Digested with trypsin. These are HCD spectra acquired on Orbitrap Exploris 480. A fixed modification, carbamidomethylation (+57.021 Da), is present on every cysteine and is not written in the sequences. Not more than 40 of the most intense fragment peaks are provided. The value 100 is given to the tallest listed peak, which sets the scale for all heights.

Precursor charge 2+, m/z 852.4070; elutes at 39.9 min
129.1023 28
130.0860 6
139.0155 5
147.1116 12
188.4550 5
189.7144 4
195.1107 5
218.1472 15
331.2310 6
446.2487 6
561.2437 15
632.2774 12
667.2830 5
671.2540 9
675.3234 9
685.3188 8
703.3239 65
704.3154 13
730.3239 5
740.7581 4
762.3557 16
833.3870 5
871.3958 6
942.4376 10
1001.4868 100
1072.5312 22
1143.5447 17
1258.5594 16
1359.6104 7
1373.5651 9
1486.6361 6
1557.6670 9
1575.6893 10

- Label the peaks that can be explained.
  147.1116 -> y1 +K; 218.1472 -> y2 +A; 331.2310 -> y3 +I; 446.2487 -> y4 +D; 675.3234 -> y7 +GGD; 762.3557 -> y8 +S; 833.3870 -> y9 +A; 1001.4868 -> y11 +PA; 1072.5312 -> y12 +A; 1359.6104 -> y15 +TDA; 1575.6893 -> y17 +SE; 561.2437 -> b5; 632.2774 -> b6 +A; 703.3239 -> b7 +A; 871.3958 -> b9 +PA; 942.4376 -> b10 +A; 1143.5447 -> b13 +SGG; 1258.5594 -> b14 +D; 1373.5651 -> b15 +D; 1486.6361 -> b16 +I; 1557.6670 -> b17 +A; 129.1023 -> y1-H2O; 130.0860 -> y1-NH3; 685.3188 -> b7-H2O

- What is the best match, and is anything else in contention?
  KSETDAAPAASGGDDIAK
Confidence: firm, 99%